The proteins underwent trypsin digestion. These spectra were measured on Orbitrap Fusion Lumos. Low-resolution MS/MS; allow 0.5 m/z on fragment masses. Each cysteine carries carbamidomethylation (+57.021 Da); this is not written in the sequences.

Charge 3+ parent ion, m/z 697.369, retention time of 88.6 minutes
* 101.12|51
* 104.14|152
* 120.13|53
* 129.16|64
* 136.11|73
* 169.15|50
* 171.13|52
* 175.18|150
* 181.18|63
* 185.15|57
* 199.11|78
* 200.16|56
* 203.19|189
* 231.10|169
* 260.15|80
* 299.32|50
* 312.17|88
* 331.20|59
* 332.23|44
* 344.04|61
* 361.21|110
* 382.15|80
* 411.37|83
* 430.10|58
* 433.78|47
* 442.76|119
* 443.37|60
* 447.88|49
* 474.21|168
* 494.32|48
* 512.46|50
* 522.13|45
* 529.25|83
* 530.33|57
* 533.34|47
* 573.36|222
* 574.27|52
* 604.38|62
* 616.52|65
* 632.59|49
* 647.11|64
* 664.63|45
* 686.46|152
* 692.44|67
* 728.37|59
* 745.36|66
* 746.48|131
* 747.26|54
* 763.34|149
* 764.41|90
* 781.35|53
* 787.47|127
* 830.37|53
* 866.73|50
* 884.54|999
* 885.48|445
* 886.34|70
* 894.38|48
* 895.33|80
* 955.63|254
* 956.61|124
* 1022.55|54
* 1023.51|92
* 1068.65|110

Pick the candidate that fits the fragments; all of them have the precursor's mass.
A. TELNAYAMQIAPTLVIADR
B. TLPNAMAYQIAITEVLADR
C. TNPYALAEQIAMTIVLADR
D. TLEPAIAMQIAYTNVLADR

TELNAYAMQIAPTLVIADR, option A.

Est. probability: 99%
Fragment ions: 104.14 [imm(M)], 136.11 [imm(Y)], 175.18 [y1], 181.18 [y3(2+)], 203.19 [a2], 231.10 [b2], 361.21 [y3], 382.15 [b7(2+)], 442.76 [y8(2+)], 474.21 [y4], 529.25 [b5], 573.36 [y5], 574.27 [y5+i], 664.63 [y12(2+)], 686.46 [y6], 692.44 [b6], 745.36 [b7-H2O], 763.34 [b7], 764.41 [b7+i], 781.35 [y14(2+)], 787.47 [y7], 884.54 [y8], 885.48 [y8+i], 894.38 [b8], 955.63 [y9], 956.61 [y9+i], 1022.55 [b9], 1068.65 [y10]